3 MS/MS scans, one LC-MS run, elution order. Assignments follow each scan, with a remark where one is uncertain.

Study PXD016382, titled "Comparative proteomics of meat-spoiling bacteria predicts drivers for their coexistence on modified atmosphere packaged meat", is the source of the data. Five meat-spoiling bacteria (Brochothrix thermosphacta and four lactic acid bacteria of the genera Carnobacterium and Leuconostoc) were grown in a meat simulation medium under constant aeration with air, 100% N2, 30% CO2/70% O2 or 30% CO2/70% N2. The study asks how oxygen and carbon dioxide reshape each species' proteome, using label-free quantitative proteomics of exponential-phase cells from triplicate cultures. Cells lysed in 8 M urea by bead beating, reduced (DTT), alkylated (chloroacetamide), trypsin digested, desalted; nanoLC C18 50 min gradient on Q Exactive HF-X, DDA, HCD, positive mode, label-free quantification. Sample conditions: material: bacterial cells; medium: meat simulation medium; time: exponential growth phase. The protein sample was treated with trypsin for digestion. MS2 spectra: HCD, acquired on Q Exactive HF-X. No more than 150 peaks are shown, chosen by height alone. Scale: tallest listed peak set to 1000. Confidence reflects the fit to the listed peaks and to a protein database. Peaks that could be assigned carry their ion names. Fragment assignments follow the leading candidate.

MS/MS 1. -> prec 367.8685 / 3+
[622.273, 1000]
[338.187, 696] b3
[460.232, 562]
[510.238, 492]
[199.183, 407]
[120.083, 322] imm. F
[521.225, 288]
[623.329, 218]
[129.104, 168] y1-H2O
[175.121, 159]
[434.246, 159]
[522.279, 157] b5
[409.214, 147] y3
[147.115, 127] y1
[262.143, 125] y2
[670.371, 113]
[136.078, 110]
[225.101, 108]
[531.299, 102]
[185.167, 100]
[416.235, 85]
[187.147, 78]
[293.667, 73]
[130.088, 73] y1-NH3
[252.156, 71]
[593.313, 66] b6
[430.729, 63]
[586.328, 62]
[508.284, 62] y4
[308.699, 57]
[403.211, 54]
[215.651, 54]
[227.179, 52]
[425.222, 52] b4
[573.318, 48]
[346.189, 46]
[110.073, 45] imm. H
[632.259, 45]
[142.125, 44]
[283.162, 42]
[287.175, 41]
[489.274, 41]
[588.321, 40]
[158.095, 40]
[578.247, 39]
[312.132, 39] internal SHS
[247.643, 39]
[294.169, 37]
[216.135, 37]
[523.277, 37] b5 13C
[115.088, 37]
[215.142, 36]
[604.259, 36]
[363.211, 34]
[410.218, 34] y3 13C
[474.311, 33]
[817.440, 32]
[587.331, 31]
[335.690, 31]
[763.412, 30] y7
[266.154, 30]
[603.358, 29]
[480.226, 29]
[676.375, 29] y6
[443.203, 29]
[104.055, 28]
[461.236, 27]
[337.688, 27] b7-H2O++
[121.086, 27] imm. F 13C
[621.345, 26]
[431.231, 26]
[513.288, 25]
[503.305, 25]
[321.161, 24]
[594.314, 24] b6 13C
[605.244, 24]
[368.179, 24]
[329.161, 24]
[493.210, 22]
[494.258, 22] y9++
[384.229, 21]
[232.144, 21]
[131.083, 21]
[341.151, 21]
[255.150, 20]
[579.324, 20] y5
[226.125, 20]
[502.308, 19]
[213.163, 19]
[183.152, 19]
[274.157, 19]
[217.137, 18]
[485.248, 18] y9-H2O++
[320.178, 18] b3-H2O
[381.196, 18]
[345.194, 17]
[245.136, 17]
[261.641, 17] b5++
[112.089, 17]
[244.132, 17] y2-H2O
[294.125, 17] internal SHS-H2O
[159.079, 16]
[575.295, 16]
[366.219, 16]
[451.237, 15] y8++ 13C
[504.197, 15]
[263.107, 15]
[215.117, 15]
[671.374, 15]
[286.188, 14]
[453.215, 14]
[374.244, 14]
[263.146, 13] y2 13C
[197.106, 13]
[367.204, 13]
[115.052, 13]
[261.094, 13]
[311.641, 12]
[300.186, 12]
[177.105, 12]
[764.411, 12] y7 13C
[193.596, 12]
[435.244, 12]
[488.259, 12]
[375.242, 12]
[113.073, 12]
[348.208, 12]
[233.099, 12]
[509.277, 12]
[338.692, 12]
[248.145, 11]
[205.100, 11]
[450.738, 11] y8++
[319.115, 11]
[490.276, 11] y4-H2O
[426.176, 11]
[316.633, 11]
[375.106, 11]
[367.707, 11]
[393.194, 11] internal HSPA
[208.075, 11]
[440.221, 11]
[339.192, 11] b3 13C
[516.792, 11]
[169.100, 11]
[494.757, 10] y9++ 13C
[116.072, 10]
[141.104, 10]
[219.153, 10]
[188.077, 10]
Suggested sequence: LSHSPAVFDK isolated at M+1
Probability: 90%
Looks chimeric with: ASKFPLGGNGR [z=3] - 159.08 -> b2, 175.12 -> y1, 232.14 -> y2, 287.18 -> b3, 346.19 -> y3, 403.21 -> y4, 434.25 -> b4, 460.23 -> y5, 531.30 -> b5, 573.32 -> y6, 670.37 -> y7, 817.44 -> y8

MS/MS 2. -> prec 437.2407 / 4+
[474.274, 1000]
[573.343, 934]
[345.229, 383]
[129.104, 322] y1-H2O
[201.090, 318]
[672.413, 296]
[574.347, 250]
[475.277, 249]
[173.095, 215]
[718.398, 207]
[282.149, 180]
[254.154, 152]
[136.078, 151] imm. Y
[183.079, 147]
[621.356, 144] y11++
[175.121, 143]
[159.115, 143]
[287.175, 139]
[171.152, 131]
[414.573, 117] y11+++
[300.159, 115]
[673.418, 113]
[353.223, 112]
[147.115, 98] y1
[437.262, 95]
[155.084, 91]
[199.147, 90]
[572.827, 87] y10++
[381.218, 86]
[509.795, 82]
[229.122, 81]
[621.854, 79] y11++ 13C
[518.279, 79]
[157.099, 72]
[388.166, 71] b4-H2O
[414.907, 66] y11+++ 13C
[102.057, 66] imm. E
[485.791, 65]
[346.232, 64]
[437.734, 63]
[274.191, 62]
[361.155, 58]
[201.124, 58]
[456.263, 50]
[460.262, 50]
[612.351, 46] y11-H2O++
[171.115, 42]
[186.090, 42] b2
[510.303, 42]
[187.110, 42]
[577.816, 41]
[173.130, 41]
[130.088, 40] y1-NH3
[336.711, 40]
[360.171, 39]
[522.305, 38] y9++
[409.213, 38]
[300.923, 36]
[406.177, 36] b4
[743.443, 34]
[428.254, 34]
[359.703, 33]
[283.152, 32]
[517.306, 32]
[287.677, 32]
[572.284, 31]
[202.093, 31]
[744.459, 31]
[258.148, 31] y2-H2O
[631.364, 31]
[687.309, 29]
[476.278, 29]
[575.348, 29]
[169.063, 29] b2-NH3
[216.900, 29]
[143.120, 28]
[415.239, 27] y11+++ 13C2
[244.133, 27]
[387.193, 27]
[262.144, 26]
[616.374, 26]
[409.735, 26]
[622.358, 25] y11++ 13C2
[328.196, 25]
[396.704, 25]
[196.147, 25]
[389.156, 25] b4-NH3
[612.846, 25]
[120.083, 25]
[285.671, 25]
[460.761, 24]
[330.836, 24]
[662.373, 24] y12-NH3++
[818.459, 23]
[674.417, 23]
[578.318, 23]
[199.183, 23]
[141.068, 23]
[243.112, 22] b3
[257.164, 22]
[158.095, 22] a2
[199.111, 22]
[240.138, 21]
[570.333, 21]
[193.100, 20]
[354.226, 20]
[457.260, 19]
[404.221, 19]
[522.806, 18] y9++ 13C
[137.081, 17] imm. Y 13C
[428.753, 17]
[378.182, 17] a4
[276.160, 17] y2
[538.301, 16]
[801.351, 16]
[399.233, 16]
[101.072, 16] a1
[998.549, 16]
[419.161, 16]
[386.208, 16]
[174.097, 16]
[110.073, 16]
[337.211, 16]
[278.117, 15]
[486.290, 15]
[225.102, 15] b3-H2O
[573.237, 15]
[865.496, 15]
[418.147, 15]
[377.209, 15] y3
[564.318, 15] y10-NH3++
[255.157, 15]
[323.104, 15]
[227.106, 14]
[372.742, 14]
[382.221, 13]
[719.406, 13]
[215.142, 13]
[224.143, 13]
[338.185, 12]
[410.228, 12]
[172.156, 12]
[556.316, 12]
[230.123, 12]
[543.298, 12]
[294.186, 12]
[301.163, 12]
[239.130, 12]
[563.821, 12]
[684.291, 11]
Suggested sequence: QGGYVPTIRPGKDTEK
Probability: 90%
Looks chimeric with: EAVVEAVR [z=2] - 175.12 -> y1, 201.09 -> b2, 274.19 -> y2, 300.16 -> b3, 345.23 -> y3, 399.23 -> b4, 474.27 -> y4, 573.34 -> y5, 672.41 -> y6

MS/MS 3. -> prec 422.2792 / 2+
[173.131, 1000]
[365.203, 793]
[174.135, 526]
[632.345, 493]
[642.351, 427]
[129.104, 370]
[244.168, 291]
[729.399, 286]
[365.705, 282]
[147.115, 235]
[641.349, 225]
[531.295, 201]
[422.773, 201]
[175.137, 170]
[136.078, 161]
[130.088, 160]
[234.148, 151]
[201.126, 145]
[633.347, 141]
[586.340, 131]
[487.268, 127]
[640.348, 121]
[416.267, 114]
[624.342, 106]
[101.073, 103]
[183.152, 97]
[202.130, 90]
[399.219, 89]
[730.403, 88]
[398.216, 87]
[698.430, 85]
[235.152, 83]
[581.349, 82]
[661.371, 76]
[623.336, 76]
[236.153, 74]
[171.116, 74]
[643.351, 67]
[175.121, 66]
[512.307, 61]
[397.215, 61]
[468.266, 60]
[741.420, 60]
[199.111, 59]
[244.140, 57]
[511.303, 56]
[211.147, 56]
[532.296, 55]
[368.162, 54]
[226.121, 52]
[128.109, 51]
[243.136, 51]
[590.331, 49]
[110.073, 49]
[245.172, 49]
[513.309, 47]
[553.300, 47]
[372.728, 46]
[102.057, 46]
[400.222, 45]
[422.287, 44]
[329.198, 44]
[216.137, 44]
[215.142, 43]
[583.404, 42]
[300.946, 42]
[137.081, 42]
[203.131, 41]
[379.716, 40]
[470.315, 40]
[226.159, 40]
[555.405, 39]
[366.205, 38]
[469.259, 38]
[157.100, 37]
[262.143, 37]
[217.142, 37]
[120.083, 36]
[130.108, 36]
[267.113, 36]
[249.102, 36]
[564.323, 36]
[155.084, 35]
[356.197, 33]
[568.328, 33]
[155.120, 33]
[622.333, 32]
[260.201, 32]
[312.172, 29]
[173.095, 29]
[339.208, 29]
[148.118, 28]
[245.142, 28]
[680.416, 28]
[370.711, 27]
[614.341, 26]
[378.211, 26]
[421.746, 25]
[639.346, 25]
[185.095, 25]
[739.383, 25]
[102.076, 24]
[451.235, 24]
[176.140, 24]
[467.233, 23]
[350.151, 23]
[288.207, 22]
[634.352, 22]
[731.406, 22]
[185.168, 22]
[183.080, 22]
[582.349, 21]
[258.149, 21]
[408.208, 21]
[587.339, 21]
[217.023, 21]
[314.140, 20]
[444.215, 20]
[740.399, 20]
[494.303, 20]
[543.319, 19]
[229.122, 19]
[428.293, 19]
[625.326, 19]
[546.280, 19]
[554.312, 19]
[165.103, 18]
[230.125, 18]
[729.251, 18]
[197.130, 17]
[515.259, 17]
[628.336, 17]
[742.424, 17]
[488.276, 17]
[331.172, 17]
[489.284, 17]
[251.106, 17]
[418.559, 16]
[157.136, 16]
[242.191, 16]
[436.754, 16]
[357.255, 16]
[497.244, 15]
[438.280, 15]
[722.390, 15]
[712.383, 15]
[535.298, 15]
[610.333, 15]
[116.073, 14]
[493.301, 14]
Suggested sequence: unassigned